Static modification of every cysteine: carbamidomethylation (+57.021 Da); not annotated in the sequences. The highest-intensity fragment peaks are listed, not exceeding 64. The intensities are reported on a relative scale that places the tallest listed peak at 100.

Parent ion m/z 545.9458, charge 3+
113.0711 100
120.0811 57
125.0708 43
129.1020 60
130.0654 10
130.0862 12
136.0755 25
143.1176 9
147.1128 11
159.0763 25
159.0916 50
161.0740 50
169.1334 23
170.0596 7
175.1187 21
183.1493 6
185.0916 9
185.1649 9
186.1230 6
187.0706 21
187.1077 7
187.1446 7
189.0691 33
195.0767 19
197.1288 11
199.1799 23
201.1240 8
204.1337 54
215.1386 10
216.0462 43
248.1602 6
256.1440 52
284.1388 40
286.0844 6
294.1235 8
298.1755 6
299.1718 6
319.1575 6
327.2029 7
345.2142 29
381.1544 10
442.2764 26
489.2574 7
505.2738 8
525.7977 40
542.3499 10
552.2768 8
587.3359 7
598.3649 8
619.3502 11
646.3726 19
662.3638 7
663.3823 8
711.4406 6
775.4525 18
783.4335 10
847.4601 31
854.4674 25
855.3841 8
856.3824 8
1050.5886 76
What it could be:
#1 GMNPWPVAHTLLDGK (strong, 90%)
Mods: none; Chemical formula: C74H114N20O20S; Intensity explained: 37%; From protein: Methionyl-tRNA formyltransferase (fmt, Q8DVK4); Species: Streptococcus mutans; Order taken from the database: G1-M2, N3-W5, P6-V7, T10-L12
Identified fragments: 1050.5886 [y10] | 129.1020 [y1-18] | 204.1337 [y2] | 159.0916 [Imm-W] | 161.0740 [a2] | 525.7977 [y10(2+)] | 189.0691 [b2] | 854.4674 [y8] | 646.3726 [y6] | 130.0862 [y1-17] | 147.1128 [y1] | 619.3502 [int PVAHTL] | 783.4335 [y7] | 187.1077 [y2-17] | 286.0844 [b3-17] | 319.1575 [y3] | 186.1230 [y2-18]

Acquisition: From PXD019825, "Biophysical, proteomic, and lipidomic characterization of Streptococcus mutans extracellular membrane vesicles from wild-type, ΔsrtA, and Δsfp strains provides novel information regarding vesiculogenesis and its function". Sample from Streptococcus mutans serotype C. The sample: material: cytoplasmic membrane; medium: Terleckyj defined medium; genotype: srtA deletion. Proteins were digested with trypsin. Instrument used: Q Exactive HF.